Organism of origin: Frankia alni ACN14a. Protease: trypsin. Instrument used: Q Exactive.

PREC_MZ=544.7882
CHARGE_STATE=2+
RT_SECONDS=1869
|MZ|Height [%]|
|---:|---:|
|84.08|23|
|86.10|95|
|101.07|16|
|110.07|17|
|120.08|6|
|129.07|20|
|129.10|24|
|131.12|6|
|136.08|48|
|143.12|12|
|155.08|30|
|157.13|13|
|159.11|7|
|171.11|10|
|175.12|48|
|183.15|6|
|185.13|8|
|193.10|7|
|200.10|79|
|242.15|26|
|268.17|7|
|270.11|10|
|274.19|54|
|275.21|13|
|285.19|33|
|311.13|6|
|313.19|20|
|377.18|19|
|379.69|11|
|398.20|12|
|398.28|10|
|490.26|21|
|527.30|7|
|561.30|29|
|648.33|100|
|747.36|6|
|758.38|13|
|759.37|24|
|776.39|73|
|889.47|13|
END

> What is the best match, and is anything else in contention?
AGALQSALSDR [99%]

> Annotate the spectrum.
mz,ion
648.33,y6
86.10,L/I immonium
200.10,b3
776.39,y7
175.12,y1
285.19,a4
561.30,y5
242.15,internal LQ
759.37,y7-NH3
490.26,y4
129.07,b2
313.19,b4
377.18,y3
101.07,a2
758.38,y7-H2O
157.13,internal AL-CO
889.47,y8
379.69,y7-H2O++
185.13,internal AL

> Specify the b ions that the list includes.
b2, b3 and b4.